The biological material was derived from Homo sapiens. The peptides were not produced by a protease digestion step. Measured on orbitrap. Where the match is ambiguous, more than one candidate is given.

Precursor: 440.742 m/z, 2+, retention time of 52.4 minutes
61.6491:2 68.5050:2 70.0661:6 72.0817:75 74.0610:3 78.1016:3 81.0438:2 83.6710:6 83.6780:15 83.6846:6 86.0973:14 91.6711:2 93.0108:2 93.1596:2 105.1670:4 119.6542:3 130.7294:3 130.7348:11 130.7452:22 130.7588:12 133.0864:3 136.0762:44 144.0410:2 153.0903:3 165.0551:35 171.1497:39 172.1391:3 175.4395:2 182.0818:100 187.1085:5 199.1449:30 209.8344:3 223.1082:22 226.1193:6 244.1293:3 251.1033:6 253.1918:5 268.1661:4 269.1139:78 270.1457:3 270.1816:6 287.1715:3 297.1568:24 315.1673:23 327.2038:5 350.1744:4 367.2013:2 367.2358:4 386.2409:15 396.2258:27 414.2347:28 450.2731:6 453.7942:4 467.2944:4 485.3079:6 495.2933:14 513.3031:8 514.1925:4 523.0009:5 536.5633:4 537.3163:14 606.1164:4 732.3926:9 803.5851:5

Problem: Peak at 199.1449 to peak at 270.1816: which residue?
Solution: The step is 71.0367; alanine (A) has residue mass 71.0371 and matches it.

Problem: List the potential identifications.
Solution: VVAGSVVSY, secure

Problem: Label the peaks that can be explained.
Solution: 72.0817 -> Imm-V, 136.0762 -> Imm-Y, 171.1497 -> a2, 182.0818 -> y1, 187.1085 -> internal SV, 199.1449 -> b2, 226.1193 -> internal GSV-H2O, 244.1293 -> internal GSV, 251.1033 -> y2-H2O, 269.1139 -> y2, 270.1816 -> b3, 315.1673 -> internal VAGS, 327.2038 -> b4, 350.1744 -> y3-H2O, 386.2409 -> a5, 396.2258 -> b5-H2O, 414.2347 -> b5, 485.3079 -> a6, 495.2933 -> b6-H2O, 513.3031 -> b6

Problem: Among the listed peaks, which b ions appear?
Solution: b2, b3, b4, b5 and b6.

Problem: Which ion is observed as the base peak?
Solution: What appears at m/z 182.0818 is y1, namely the last residue (Y), charge 1+.